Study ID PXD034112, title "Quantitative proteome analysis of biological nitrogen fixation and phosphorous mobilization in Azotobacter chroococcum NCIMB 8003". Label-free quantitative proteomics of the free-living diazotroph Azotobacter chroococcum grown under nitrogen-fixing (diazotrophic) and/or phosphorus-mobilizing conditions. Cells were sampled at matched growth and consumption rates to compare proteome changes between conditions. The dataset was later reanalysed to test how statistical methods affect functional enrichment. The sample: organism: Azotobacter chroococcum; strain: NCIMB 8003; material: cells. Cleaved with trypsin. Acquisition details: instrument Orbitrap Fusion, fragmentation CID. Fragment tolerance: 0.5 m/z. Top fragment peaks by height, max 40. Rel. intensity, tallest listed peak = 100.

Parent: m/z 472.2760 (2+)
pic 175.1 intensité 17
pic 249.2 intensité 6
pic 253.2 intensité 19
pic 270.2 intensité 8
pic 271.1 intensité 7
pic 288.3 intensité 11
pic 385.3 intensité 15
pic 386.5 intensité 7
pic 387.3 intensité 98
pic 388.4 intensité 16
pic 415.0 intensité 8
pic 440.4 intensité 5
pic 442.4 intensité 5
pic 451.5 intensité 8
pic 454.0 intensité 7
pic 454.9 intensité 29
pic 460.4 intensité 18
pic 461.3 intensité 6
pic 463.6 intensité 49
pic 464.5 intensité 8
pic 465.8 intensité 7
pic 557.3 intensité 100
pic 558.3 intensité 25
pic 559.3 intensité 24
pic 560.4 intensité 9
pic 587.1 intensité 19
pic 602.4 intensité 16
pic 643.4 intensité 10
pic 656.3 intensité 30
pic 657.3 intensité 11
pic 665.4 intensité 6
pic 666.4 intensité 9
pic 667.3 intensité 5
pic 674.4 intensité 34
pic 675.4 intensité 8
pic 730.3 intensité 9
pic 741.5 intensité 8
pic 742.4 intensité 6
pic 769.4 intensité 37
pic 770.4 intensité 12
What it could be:
#1 LRDGDVIR, 0.99
Elemental formula: C39H70N14O13
Theoretical neutral mass: 942.5247 Da
Matched intensity: 72%
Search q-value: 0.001
Measured neutral mass: 942.537 Da
Residues the ladder does not order: L1-R2
Assignments: y(1) at 175.1, b(2)-NH3 at 253.2, b(2) at 270.2, y(2) at 288.3, b(3) at 385.3, y(3) at 387.3, y(3) M+1 at 388.4, b(4) at 442.4, parent-H2O²⁺ at 463.6, b(5) at 557.3, b(5) M+1 at 558.3, y(5) at 559.3, y(5) M+1 at 560.4, b(6) at 656.3, y(6) at 674.4, y(6) M+1 at 675.4, a(7) at 741.5, b(7) at 769.4, b(7) M+1 at 770.4